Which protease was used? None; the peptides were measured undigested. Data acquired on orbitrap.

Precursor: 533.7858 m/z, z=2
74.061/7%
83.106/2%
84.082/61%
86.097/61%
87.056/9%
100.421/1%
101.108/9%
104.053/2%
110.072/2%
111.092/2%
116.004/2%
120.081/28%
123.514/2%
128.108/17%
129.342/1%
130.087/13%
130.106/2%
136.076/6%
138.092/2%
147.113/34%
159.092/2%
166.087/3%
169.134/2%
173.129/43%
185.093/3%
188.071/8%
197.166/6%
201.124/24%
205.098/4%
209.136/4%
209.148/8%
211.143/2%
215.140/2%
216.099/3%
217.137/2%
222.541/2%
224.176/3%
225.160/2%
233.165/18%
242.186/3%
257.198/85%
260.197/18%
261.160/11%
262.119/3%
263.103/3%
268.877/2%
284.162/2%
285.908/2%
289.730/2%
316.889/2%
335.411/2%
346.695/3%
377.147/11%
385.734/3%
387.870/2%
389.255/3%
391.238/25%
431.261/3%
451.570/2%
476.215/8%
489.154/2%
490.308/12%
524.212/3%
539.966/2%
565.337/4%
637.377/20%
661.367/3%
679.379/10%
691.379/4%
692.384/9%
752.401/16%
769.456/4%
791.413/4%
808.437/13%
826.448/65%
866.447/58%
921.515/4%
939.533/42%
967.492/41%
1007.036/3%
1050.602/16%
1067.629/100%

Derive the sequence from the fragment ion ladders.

The precursor at m/z 533.7858 with charge 2+ has a neutral mass of 1065.557 Da.

From the C-terminus, the y series, with water plus one proton (19.018) as its origin:
y1 147.113: +128.095 = K
y2 260.197: +113.084 = L/I
y3 391.238: +131.041 = M
y4 490.308: +99.070 = V
y5 637.377: +147.069 = F
y6 752.401: +115.024 = D
y7 866.447: +114.046 = N
y8 967.492: +101.045 = T
Last y ion to whole peptide (MH+): 99.07 = V

Result: VTNDFVMLK, 1065.553 Da (calculated). Note that the steps do not separate L from I.

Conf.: 99%
What each peak is: 74.061: T immonium, 84.082: K-NH3 immonium, 86.097: L/I immonium, 87.056: N immonium, 101.108: K immonium, 104.053: M immonium, 120.081: F immonium, 130.087: y1-NH3+, 147.113: y1+, 173.129: a2+, 201.124: b2+, 242.186: y2-H2O+, 260.197: y2+, 377.147: internal-NDF, 391.238: y3+, 476.215: internal-NDFV, 490.308: y4+, 637.377: y5+, 752.401: y6+, 866.447: y7+, 967.492: y8+